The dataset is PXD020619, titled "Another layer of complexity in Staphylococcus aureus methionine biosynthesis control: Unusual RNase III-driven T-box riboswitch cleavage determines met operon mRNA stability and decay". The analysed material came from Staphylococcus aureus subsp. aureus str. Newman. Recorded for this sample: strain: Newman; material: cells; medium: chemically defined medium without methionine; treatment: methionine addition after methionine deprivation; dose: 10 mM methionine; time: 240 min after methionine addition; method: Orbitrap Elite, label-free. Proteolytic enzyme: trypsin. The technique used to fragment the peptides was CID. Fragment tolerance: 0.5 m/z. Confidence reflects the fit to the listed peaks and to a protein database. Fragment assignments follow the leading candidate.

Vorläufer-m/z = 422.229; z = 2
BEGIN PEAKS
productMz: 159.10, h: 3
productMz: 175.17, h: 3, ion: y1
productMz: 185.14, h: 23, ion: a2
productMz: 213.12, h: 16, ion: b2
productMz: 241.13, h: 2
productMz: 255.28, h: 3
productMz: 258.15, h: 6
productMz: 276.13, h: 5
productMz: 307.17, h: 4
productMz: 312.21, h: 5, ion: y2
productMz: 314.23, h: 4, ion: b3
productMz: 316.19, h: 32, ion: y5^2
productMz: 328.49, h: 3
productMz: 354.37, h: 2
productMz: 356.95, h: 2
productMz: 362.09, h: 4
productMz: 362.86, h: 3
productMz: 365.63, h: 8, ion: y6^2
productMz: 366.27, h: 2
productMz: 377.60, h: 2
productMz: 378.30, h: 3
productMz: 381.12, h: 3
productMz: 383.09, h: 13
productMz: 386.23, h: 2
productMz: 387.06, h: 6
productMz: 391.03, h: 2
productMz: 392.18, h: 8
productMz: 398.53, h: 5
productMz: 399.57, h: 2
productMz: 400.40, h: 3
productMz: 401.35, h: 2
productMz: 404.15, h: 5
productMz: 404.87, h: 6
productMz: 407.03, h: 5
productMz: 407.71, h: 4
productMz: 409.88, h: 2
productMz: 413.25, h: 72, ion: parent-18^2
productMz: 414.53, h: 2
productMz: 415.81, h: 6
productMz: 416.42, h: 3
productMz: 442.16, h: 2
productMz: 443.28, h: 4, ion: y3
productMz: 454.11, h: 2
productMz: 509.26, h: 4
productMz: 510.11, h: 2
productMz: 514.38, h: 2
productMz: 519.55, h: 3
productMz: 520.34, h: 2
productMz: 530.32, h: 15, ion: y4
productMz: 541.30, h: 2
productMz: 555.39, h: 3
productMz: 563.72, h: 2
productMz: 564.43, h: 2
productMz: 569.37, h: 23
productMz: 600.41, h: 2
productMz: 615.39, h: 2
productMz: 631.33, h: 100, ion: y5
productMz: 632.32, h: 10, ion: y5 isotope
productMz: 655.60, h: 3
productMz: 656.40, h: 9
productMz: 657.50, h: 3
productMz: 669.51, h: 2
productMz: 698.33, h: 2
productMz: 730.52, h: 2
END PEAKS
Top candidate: LVTSMHR
Estimated confidence: 0.99
Molecular formula: C35H62N12O10S
Calculated mass: 842.4433 Da
Matched intensity: 60%
Backbone bonds with an ion: 6 of 6
Taxon: Staphylococcus aureus
Measured neutral mass: 842.443 Da
Stretches of unproven order: none